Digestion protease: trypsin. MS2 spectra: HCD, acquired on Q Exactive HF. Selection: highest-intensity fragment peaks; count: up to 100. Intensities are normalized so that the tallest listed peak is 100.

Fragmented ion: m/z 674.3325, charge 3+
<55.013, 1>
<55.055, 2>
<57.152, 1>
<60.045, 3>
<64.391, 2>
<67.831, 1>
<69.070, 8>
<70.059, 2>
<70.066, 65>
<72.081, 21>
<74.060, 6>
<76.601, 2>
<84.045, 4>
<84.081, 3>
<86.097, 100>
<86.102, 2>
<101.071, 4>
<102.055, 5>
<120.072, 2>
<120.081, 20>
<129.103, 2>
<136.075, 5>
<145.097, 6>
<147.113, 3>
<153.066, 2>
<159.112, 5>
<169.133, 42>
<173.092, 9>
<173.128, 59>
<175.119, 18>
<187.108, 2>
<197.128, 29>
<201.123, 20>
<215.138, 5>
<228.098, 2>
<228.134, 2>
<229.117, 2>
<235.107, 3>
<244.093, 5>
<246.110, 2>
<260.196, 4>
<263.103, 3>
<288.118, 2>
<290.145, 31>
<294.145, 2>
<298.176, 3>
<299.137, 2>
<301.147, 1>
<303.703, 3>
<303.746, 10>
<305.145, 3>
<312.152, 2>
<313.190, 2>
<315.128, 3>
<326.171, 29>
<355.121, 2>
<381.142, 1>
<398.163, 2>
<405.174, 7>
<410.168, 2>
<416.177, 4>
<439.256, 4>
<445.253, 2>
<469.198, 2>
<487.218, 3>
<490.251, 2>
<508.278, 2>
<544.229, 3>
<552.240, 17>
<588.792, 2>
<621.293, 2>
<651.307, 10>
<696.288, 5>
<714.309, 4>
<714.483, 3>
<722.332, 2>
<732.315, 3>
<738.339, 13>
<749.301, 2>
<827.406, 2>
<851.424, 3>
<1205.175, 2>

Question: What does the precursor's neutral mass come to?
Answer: 2019.976 Da, from (m/z − 1.00728) × 3.

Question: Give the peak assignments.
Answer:
| m/z | ion |
|---|---|
| 175.119 | y1 |
| 290.145 | y2 |
| 405.174 | y3 |
| 552.240 | y4 |
| 651.307 | y5 |
| 738.339 | y6 |
| 851.424 | y7 |
| 588.792 | y10^2 |
| 173.092 | b2 |
| 288.118 | b3 |
| 416.177 | b4 |
| 487.218 | b5 |
| 544.229 | b6 |
| 732.315 | b8 |
| 398.163 | b4-18 |
| 469.198 | b5-18 |
| 714.309 | b8-18 |
| 74.060 | a1 |
| 145.097 | a2 |
| 159.112 | int SV-28 |
| 169.133 | int PV-28 |
| 173.128 | int IS-28 |
| 187.108 | int SV |
| 197.128 | int PV |
| 201.123 | int IS |
| 215.138 | int TI |
| 228.098 | int GST-18 |
| 229.117 | int VE |
| 235.107 | int FD-28 |
| 244.093 | int DQ |
| 246.110 | int GST |
| 263.103 | int FD |
| 315.128 | int ADQ |
| 326.171 | int PVE |
| 439.256 | int IPVE |
| 60.045 | immonium S |
| 70.066 | immonium P |
| 72.081 | immonium V |
| 84.045 | immonium E-18 |
| 86.097 | immonium L/I |
| 101.071 | immonium Q |
| 102.055 | immonium E |
| 120.081 | immonium F |

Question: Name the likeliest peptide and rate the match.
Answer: TADQAGSTIPVEISVFDDR 0.99

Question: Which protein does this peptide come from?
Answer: Large ribosomal subunit protein uL11 (rplK, A0A3F3H0T5), residues 46 to 64.

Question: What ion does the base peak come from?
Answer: That's immonium L/I at m/z 86.097, in other words the immonium ion of leucine or isoleucine.

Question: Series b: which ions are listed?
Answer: b2, b3, b4, b5, b6 and b8.

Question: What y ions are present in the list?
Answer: y1, y2, y3, y4, y5, y6, y7 and y10.